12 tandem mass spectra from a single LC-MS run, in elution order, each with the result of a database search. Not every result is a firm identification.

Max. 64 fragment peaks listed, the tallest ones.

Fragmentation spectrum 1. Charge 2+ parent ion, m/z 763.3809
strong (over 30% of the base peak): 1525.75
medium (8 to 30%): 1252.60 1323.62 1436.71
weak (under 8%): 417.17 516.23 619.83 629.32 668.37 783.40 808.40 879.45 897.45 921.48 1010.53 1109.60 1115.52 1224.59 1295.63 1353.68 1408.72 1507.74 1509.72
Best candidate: TADEVINDKEHALA (99%)
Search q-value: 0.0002
Assignments:
* 668.37 = y6
* 783.40 = y7
* 897.45 = y8
* 1010.53 = y9
* 1109.60 = y10
* 619.83 = y11++
* 1353.68 = y12
* 417.17 = b4
* 516.23 = b5
* 629.32 = b6
* 1115.52 = b10
* 1252.60 = b11
* 1323.62 = b12
* 1436.71 = b13
* 1224.59 = a11
* 1295.63 = a12
* 1525.75 = precursor

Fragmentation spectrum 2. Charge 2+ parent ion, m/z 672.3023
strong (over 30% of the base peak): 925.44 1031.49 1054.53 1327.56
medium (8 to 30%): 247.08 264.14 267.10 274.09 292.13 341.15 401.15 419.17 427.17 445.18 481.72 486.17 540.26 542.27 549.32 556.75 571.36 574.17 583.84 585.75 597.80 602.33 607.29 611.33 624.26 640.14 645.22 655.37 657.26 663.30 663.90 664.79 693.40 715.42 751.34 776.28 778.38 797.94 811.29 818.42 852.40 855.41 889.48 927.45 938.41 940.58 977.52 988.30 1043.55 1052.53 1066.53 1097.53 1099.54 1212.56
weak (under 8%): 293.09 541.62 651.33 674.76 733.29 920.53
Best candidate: MDATANEIDHAGV (60%)
Assignments:
* 611.33 = y6
* 925.44 = y9
* 1097.53 = y11
* 1212.56 = y12
* 247.08 = b2
* 419.17 = b4
* 733.29 = b7
* 540.26 = y11-H2O++
* 401.15 = b4-H2O
* 663.30 = precursor-H2O++

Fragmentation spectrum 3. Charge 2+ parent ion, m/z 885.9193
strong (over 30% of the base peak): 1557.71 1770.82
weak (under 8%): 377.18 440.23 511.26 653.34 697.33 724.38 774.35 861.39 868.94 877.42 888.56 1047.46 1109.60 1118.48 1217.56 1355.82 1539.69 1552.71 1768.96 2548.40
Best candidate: NVPGWVAGQ(deam)SPYHSDR (90%)
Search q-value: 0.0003
Assignments:
* 377.18 = y3
* 774.35 = y6
* 861.39 = y7
* 1047.46 = y9
* 1118.48 = y10
* 1217.56 = y11
* 1557.71 = y14
* 653.34 = b6
* 724.38 = b7
* 1770.82 = precursor
* 440.23 = int. VPGW

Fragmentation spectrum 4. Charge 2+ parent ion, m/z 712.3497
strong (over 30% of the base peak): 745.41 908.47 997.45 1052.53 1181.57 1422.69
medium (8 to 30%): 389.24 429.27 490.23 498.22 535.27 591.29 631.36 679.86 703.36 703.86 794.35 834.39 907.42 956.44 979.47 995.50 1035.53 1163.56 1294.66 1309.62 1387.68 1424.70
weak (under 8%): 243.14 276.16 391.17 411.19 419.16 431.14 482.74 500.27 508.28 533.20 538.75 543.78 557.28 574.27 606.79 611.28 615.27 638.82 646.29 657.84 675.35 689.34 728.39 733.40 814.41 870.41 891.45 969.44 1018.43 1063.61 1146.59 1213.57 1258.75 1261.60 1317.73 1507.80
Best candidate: EIEGSYNLELQ(deam)K (99%)
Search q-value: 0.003
Assignments:
* 276.16 = y2
* 389.24 = y3
* 631.36 = y5
* 745.41 = y6
* 908.47 = y7
* 995.50 = y8
* 1052.53 = y9
* 1181.57 = y10
* 591.29 = y10++
* 1294.66 = y11
* 243.14 = b2
* 500.27 = y4-H2O
* 728.39 = y6-NH3
* 891.45 = y7-NH3
* 1163.56 = y10-H2O
* 638.82 = y11-H2O++
* 411.19 = b4-H2O
* 498.22 = b5-H2O
* 1018.43 = b9-NH3
* 703.36 = precursor-H2O++

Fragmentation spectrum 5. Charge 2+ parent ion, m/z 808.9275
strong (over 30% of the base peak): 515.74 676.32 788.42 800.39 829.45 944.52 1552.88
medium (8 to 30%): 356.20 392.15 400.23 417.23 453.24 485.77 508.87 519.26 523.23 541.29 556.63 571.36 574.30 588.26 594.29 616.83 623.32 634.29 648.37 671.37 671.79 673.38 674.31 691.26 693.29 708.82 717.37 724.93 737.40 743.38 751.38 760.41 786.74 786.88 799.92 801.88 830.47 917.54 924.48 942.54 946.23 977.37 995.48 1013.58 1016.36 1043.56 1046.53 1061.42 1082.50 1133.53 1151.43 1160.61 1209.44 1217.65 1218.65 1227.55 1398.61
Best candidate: SGLAAGM(ox)AIGVVGDAGVR (90%)
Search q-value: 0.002
Assignments:
* 574.30 = y6
* 673.38 = y7
* 829.45 = y9
* 942.54 = y10
* 1013.58 = y11
* 1160.61 = y12
* 1217.65 = y13
* 400.23 = b5
* 788.42 = b9
* 1043.56 = b12
* 760.41 = a9
* 799.92 = precursor-H2O++
* 1218.65 = y13 M+1

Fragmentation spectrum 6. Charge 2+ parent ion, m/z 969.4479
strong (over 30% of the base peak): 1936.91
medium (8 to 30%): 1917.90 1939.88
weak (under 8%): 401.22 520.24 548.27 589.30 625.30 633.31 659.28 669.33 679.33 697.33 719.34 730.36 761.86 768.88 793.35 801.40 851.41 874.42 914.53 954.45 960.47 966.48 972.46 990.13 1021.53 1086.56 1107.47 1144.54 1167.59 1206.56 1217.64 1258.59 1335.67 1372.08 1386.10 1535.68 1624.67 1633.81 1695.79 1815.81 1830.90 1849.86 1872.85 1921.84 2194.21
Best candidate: C(cam)GTVFINGEEVPMTPER at M+2 (65%)
Assignments:
* 401.22 = y3
* 633.31 = y5
* 730.36 = y6
* 1144.54 = y10
* 1258.59 = y11
* 1107.47 = b10
* 1206.56 = b11
* 1535.68 = b14
* 851.41 = y15-NH3++

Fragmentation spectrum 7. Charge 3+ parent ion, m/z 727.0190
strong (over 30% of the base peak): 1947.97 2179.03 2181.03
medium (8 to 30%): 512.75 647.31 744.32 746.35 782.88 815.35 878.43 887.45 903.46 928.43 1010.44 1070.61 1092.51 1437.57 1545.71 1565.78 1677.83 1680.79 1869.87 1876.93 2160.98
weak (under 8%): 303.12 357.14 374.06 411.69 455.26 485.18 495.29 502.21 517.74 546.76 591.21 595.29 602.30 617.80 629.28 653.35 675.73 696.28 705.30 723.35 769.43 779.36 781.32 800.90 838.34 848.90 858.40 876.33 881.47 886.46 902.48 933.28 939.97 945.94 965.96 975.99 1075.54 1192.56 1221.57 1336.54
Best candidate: C(cam)AAAQLTGITTYLADGNC(pam)HK (70%)
Assignments:
* 629.28 = y5
* 744.32 = y6
* 815.35 = y7
* 928.43 = y8
* 1192.56 = y10
* 647.31 = y11++
* 782.88 = y14++
* 1677.83 = y15
* 903.46 = y16++
* 1876.93 = y17
* 1947.97 = y18
* 303.12 = b3
* 502.21 = b5
* 886.46 = b9
* 723.35 = y13-H2O++
* 965.96 = y18-NH3++
* 485.18 = b5-NH3
* 2179.03 = precursor

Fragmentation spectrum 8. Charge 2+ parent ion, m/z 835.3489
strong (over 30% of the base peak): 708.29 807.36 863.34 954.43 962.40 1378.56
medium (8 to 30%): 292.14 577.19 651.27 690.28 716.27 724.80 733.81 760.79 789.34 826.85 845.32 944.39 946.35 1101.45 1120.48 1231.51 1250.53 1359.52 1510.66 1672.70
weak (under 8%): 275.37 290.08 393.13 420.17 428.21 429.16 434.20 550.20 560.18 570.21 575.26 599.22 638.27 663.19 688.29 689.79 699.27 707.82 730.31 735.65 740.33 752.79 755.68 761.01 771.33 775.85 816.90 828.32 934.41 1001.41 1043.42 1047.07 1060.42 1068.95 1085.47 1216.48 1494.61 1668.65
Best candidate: AC(cam)GPNSEFVGTEEC(cam)L (90%)
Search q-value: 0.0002
Assignments:
* 292.14 = y2
* 651.27 = y5
* 708.29 = y6
* 807.36 = y7
* 954.43 = y8
* 716.27 = b7
* 863.34 = b8
* 962.40 = b9
* 1120.48 = b11
* 1378.56 = b13
* 690.28 = y6-H2O
* 789.34 = y7-H2O
* 845.32 = b8-H2O
* 944.39 = b9-H2O
* 1001.41 = b10-H2O
* 1231.51 = b12-H2O
* 934.41 = a9
* 429.16 = int. C(cam)GPN

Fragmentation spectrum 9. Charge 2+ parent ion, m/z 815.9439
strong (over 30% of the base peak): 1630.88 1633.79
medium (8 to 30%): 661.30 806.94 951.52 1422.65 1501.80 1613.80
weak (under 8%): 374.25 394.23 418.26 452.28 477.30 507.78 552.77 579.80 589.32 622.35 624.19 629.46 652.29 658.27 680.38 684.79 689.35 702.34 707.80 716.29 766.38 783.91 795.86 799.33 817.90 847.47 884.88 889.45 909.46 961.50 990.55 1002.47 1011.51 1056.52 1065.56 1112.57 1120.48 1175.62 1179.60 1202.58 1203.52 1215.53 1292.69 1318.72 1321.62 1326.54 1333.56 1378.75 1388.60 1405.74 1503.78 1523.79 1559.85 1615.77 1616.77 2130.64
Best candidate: AGPILNNTVEFTNIK (90%)
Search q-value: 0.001
Assignments:
* 622.35 = y5
* 951.52 = y8
* 1065.56 = y9
* 1179.60 = y10
* 1292.69 = y11
* 1405.74 = y12
* 1559.85 = y14
* 452.28 = b5
* 680.38 = b7
* 806.94 = precursor-H2O++
* 1630.88 = precursor

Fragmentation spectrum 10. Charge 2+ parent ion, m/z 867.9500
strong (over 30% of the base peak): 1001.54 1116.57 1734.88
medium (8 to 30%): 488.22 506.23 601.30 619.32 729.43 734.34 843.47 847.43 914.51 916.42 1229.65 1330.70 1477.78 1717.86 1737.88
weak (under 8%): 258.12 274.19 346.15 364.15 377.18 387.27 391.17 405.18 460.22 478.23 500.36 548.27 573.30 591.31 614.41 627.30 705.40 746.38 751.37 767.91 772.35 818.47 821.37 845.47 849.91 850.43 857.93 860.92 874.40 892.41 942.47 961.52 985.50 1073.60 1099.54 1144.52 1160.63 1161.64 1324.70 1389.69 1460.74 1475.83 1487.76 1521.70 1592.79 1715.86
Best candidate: unidentified

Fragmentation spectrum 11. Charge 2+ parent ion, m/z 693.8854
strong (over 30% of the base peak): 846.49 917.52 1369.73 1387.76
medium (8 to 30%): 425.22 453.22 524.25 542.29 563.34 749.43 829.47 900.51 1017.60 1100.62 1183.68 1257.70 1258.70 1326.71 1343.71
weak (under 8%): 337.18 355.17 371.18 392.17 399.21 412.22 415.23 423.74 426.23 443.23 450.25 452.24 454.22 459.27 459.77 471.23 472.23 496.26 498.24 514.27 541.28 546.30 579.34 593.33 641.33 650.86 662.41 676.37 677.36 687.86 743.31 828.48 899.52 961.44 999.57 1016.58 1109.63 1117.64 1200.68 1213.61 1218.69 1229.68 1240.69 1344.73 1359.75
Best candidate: WT(-h2o)TVAPSVLFQR (80%)
Assignments:
* 450.25 = y3
* 563.34 = y4
* 662.41 = y5
* 749.43 = y6
* 846.49 = y7
* 917.52 = y8
* 459.27 = y8++
* 1016.58 = y9
* 1117.64 = y10
* 1200.68 = y11
* 371.18 = b3
* 541.28 = b5
* 546.30 = y4-NH3
* 828.48 = y7-H2O
* 829.47 = y7-NH3
* 415.23 = y7-NH3++
* 899.52 = y8-H2O
* 900.51 = y8-NH3
* 999.57 = y9-NH3
* 1100.62 = y10-NH3

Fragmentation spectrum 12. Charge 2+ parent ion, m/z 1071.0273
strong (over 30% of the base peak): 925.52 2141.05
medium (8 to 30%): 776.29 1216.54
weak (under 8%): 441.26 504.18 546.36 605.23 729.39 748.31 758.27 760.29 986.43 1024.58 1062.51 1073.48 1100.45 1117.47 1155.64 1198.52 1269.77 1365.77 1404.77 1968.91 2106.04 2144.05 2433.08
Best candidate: EC(cam)VDTGNPIMVPVGPETLGR (90%)
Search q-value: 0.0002
Assignments:
* 729.39 = y7
* 925.52 = y9
* 1024.58 = y10
* 1365.77 = y13
* 504.18 = b4
* 605.23 = b5
* 776.29 = b7
* 986.43 = b9
* 1117.47 = b10
* 1216.54 = b11
* 1100.45 = b10-NH3
* 1062.51 = precursor-NH3++
* 2141.05 = precursor
* 441.26 = int. PIMV

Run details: In terms of species, the sample is from Phytophthora nicotianae. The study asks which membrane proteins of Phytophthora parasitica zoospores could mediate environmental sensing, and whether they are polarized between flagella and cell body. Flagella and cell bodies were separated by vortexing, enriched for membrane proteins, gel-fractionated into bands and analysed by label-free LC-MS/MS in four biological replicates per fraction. Sample conditions: material: zoospore flagella membrane fraction; time: zoospore stage; medium: V8 liquid medium, then 2% water agar for 7 days, zoospores released in water; extract: membrane-enriched (Mem-PER), SDS-PAGE gel band in-gel tryptic digest. The proteins were cleaved with trypsin. Tandem mass spectra were obtained on timsTOF Pro.